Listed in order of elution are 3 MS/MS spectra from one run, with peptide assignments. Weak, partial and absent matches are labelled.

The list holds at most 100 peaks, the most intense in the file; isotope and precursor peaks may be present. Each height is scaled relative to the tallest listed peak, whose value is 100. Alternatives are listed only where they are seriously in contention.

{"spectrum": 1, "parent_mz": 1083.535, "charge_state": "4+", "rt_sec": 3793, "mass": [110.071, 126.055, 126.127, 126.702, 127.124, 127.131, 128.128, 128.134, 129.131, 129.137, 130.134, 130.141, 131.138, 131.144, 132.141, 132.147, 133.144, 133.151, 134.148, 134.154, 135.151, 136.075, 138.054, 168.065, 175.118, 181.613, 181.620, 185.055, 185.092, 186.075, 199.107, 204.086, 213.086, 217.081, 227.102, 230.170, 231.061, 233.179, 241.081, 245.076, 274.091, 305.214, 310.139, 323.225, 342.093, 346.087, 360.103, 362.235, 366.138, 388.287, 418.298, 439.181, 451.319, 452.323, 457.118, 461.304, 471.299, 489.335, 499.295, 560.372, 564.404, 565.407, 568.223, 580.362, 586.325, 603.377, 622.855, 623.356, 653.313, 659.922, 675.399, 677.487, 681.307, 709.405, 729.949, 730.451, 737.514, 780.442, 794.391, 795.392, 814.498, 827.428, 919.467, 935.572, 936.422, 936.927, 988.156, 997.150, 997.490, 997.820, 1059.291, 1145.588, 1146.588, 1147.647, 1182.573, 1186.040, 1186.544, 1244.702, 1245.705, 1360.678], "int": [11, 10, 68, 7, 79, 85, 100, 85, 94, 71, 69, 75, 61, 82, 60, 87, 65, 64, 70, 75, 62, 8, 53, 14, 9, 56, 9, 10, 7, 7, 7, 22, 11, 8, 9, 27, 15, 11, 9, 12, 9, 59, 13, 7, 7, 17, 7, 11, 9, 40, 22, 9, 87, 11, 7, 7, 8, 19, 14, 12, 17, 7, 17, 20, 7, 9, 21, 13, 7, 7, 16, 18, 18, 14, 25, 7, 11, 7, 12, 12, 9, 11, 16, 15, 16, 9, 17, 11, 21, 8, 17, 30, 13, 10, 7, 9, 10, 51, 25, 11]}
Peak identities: 451.319: y_1, 564.404: y_2, 677.487: y_3, 935.572: y_5, 1147.647: y_7, 1244.702: y_8, 622.855: y_8^2, 362.235: b_1, 499.295: b_2, 586.325: b_3, 827.428: b_6-H2O, 936.422: b_16-H3PO4^2, 1186.040: b_20-H3PO4^2, 471.299: a_2, 310.139: int PPD, 439.181: int PPDE, 568.223: int PPDEE, 681.307: int PPDEEL, 110.071: imm(H), 305.214: intact tag, 126.127: reporter ion, 127.124: reporter ion, 127.131: reporter ion, 128.128: reporter ion, 128.134: reporter ion, 129.131: reporter ion, 129.137: reporter ion, 130.134: reporter ion, 130.141: reporter ion, 131.138: reporter ion, 131.144: reporter ion, 132.141: reporter ion, 132.147: reporter ion, 133.144: reporter ion, 133.151: reporter ion, 134.148: reporter ion, 134.154: reporter ion, 135.151: reporter ion, 452.323: y_1 isotope, 565.407: y_2 isotope, 623.356: y_8^2 isotope, 936.927: b_16-H3PO4^2 isotope, 1186.544: b_20-H3PO4^2 isotope, 1245.705: y_8 isotope
Best candidate: [TMTpro]-GHSGTTAS[Phospho]GGENEREDLEQEWK[TMTpro]PPDEELIK[TMTpro] - 65%; else [TMTpro]-GHSGTT[Phospho]ASGGENEREDLEQEWK[TMTpro]PPDEELIK[TMTpro] - 20%; else something unlisted - 15%
The site of the modification is ambiguous.
Species: Homo sapiens

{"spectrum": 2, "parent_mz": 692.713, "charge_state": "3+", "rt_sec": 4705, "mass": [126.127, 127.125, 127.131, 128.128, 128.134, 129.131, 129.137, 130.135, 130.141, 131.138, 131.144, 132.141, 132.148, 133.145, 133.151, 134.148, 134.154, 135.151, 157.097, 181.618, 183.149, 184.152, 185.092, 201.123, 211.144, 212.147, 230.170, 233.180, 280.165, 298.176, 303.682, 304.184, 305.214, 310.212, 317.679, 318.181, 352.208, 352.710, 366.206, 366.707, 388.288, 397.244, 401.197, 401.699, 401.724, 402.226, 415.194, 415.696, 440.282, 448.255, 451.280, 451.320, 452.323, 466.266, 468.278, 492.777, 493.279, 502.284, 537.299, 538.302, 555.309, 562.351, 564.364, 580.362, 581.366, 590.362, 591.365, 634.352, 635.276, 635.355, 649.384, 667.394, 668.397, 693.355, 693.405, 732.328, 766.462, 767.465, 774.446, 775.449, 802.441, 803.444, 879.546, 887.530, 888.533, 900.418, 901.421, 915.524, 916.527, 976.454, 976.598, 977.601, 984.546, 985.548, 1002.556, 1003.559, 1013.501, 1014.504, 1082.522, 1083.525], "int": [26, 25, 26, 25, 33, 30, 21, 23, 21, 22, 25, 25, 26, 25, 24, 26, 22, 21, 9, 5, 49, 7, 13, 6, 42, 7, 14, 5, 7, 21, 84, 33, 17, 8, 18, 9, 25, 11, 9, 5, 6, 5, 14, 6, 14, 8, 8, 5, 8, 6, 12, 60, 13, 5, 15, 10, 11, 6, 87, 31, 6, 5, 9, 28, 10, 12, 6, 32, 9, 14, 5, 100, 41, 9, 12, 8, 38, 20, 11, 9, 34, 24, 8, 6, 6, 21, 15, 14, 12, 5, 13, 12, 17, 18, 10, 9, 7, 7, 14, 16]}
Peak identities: 451.320: y_1, 580.362: y_2, 667.394: y_3, 766.462: y_4, 879.546: y_5, 976.598: y_6, 468.278: b_1, 635.276: b_2, 732.328: b_3, 900.418: b_5, 1013.501: b_6, 562.351: y_2-H2O, 649.384: y_3-H2O, 537.299: b_2-H3PO4, 634.352: b_3-H3PO4, 802.441: b_5-H3PO4, 915.524: b_6-H3PO4, 1002.556: b_7-H3PO4, 1082.522: b_7-H2O, 157.097: int SP-CO, 183.149: int PL-CO, 185.092: int SP, 201.123: int IS, 211.144: int PL, 280.165: int ISP-H2O, 298.176: int ISP, 310.212: int PLV, 397.244: int SPLV, 466.266: int PPAIS, 305.214: intact tag, 126.127: reporter ion, 127.125: reporter ion, 127.131: reporter ion, 128.128: reporter ion, 128.134: reporter ion, 129.131: reporter ion, 129.137: reporter ion, 130.135: reporter ion, 130.141: reporter ion, 131.138: reporter ion, 131.144: reporter ion, 132.141: reporter ion, 132.148: reporter ion, 133.145: reporter ion, 133.151: reporter ion, 134.148: reporter ion, 134.154: reporter ion, 135.151: reporter ion, 184.152: int PL-CO isotope, 212.147: int PL isotope, 452.323: y_1 isotope, 538.302: b_2-H3PO4 isotope, 581.366: y_2 isotope, 635.355: b_3-H3PO4 isotope, 668.397: y_3 isotope, 767.465: y_4 isotope, 803.444: b_5-H3PO4 isotope, 901.421: b_5 isotope, 916.527: b_6-H3PO4 isotope, 977.601: y_6 isotope, 1003.559: b_7-H3PO4 isotope, 1014.504: b_6 isotope, 1083.525: b_7-H2O isotope
Best candidate: [TMTpro]-YS[Phospho]PPAISPLVSEK[TMTpro] - 99%
Species: Homo sapiens; Order taken from the database: P4-A5

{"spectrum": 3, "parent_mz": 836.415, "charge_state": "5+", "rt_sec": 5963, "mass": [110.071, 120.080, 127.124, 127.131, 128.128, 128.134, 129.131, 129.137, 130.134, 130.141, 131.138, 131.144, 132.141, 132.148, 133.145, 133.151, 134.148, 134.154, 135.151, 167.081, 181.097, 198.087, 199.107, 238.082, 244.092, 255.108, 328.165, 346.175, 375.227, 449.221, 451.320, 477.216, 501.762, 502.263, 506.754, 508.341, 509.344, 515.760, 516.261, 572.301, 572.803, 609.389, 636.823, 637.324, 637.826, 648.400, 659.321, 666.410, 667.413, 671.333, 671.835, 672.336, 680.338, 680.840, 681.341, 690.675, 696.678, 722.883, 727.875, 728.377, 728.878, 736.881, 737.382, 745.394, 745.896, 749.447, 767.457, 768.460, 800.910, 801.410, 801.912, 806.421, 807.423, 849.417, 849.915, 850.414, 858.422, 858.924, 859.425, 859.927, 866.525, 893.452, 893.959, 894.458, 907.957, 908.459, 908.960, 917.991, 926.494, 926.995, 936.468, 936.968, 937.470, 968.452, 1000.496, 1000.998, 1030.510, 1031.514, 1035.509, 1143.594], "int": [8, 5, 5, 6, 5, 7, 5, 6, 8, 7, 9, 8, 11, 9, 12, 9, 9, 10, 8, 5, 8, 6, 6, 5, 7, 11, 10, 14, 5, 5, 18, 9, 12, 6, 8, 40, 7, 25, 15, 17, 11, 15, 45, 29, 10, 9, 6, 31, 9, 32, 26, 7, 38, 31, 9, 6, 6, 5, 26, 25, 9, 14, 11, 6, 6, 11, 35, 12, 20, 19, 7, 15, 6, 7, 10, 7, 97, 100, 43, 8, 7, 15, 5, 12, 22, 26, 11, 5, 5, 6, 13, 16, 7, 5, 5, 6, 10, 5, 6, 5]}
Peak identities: 451.320: y_1, 508.341: y_2, 609.389: y_3, 666.410: y_4, 767.457: y_5, 866.525: y_6, 806.421: b_5, 893.452: b_6, 1030.510: b_7, 515.760: b_7^2, 1143.594: b_8, 572.301: b_8^2, 636.823: b_9^2, 680.338: b_10^2, 736.881: b_11^2, 800.910: b_12^2, 858.422: b_13^2, 907.957: b_14^2, 936.468: b_15^2, 1000.496: b_16^2, 648.400: y_4-H2O, 749.447: y_5-H2O, 375.227: y_5-H2O^2, 926.494: y_15-H3PO4^2, 506.754: b_7-H2O^2, 671.333: b_10-H2O^2, 727.875: b_11-H2O^2, 849.417: b_13-H2O^2, 849.915: b_13-NH3^2, 1035.509: b_17-NH3^2, 181.097: int PT-H2O, 199.107: int PT, 244.092: int QD, 328.165: int PTF-H2O, 346.175: int PTF, 477.216: int PTFM, 110.071: imm(H), 120.080: imm(F), 127.124: reporter ion, 127.131: reporter ion, 128.128: reporter ion, 128.134: reporter ion, 129.131: reporter ion, 129.137: reporter ion, 130.134: reporter ion, 130.141: reporter ion, 131.138: reporter ion, 131.144: reporter ion, 132.141: reporter ion, 132.148: reporter ion, 133.145: reporter ion, 133.151: reporter ion, 134.148: reporter ion, 134.154: reporter ion, 135.151: reporter ion, 509.344: y_2 isotope, 516.261: b_7^2 isotope, 572.803: b_8^2 isotope, 637.324: b_9^2 isotope, 637.826: b_9^2 2nd isotope, 667.413: y_4 isotope, 671.835: b_10-H2O^2 isotope, 672.336: b_10-H2O^2 2nd isotope, 680.840: b_10^2 isotope, 681.341: b_10^2 2nd isotope, 728.377: b_11-H2O^2 isotope, 728.878: b_11-H2O^2 2nd isotope, 737.382: b_11^2 isotope, 768.460: y_5 isotope, 801.410: b_12^2 isotope, 801.912: b_12^2 2nd isotope, 807.423: b_5 isotope, 850.414: b_13-NH3^2 isotope, 858.924: b_13^2 isotope, 859.425: b_13^2 2nd isotope, 859.927: b_13^2 3rd isotope, 894.458: b_6 isotope, 908.459: b_14^2 isotope, 908.960: b_14^2 2nd isotope, 926.995: y_15-H3PO4^2 isotope, 936.968: b_15^2 isotope, 937.470: b_15^2 2nd isotope, 1000.998: b_16^2 isotope, 1031.514: b_7 isotope
Best candidate: [TMTpro]-GISEDSHLESLQDVGQSAAPTFMIS[Phospho]PETVTGTGK[TMTpro] - 80%; else [TMTpro]-GISEDSHLESLQDVGQS[Phospho]AAPTFMISPETVTGTGK[TMTpro] - 10%; else [TMTpro]-GISEDSHLESLQDVGQSAAPT[Phospho]FMISPETVTGTGK[TMTpro] - 5%
The site of the modification is ambiguous.
Species: Homo sapiens

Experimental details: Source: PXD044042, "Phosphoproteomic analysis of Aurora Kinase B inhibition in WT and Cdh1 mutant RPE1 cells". Organism of origin: Homo sapiens. Sample details: strain: RPE1; material: cells; tmt mix: wild type and Cdh1 mutant, barasertib and untreated. Digestion: trypsin. Fragmentation: HCD; instrument: Orbitrap Eclipse.